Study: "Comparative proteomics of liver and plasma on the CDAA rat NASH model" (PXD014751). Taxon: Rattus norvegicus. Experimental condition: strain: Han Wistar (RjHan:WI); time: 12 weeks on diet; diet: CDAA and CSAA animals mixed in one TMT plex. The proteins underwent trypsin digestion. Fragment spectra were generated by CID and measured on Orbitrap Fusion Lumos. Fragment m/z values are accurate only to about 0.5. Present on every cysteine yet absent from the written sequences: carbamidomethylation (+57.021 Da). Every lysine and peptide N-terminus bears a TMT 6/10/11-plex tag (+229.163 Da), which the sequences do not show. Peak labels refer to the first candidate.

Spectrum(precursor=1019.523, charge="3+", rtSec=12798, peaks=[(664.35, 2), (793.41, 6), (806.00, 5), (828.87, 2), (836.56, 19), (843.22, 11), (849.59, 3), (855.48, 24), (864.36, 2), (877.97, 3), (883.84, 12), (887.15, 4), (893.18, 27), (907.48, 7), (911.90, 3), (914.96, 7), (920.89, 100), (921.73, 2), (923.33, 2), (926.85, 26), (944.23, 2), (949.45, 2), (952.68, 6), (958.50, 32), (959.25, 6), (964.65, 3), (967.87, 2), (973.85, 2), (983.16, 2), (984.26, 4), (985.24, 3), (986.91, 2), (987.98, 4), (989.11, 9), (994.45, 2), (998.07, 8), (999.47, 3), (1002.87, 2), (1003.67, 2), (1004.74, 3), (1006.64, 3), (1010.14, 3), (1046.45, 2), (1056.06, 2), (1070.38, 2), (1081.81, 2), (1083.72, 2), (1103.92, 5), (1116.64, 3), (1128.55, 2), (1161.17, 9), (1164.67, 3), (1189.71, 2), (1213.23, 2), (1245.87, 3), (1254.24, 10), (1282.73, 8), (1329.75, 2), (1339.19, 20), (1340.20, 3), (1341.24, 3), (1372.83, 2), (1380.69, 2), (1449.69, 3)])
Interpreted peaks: 920.89 = b21-H2O+++, 958.50 = b22-H2O+++, 893.18 = b20+++, 926.85 = b21+++, 855.48 = b19+++, 1339.19 = b20++, 836.56 = b18+++, 843.22 = b11++, 1254.24 = b18++, 989.11 = b13++, 1161.17 = b16++, 1282.73 = b19++, 907.48 = b12++, 914.96 = y14++, 1189.71 = b17++
Assignment: FAHTNVESLVKEYDDNGEGITIF
Est. probability: 0.99
PTMs: only the fixed ones; Chemical formula: C132[13C]8H212N30[15N]2O44; Theoretical neutral mass: 3055.5544 Da; Bonds covered: 10 of 22; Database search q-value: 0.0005; Source protein: Protein disulfide-isomerase A3 (Pdia3, P11598); Location: 184-206; Species: Rattus norvegicus; Measured neutral mass: 3055.547 Da